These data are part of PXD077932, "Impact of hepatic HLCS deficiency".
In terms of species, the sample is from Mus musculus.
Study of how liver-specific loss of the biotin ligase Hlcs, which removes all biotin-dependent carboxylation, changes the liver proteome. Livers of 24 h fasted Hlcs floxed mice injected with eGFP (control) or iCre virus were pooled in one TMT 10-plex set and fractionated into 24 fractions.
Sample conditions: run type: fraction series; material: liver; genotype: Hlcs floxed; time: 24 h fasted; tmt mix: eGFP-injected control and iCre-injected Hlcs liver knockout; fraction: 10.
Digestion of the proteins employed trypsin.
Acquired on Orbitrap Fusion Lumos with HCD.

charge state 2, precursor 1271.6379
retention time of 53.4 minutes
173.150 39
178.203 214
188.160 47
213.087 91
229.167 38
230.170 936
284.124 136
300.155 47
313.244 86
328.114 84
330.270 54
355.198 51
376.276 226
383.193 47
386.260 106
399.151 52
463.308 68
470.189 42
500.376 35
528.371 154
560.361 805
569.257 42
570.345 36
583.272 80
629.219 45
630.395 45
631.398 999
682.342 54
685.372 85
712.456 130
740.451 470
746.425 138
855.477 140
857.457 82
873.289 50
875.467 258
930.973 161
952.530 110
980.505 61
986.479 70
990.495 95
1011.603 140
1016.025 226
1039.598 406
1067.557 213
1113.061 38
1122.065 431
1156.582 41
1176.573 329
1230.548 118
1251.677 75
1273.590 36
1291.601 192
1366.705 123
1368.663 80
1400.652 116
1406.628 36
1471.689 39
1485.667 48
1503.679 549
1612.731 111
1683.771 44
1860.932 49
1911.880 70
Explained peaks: y1 +K[TMT6plex] 376.276, y2 +S 463.308, y3 +P 560.361, y4 +A 631.398, y5 +D 746.425, y6 +E 875.467, y7 +D 990.495, y8 +W 1176.573, y9 +D 1291.601, y10 +D 1406.628, y11 +P 1503.679, y12 +K[TMT6plex] 1860.932, y12^2 930.973, y13^2 +V 980.505, y14^2 +A 1016.025, y16^2 +PD 1122.065, b3 +IAD 300.155, b6 +PDA 583.272, b7 +V 682.342, b8 +K[TMT6plex] 1039.598, b10 +PD 1251.677, b11 +D 1366.705, b15 1911.880, y6-H2O 857.457, y9-H2O 1273.590, y11-H2O 1485.667, y16-H2O^2 1113.061, a8 1011.603, int(DP) 213.087, int(ADP) 284.124, int(DPD) 328.114, int(PDAV) 383.193, int(ADPD) 399.151, int(AVK[TMT6plex]) 528.371, int(K[TMT6plex]PD) 570.345, int(PDDWD) 629.219, int(K[TMT6plex]PDD) 685.372, int(PDAVK[TMT6plex]) 740.451, intact tag 230.170
Rank 1: IADPDAVK[TMT6plex]PDDWDEDAPSK[TMT6plex], near certain, 99%
Modifications: a TMT 6/10/11-plex tag on K8 and a TMT 6/10/11-plex tag on K19
Chemical formula: C106[13C]8H174N24[15N]2O39
Mass error: -1.1 ppm
Bond coverage: 15 of 18
From protein: Calnexin (Canx, P35564)
Residues: 294-312
Measured neutral mass: 2541.261 Da
Order not fixed by the main ion series: I1-D3, P4-D5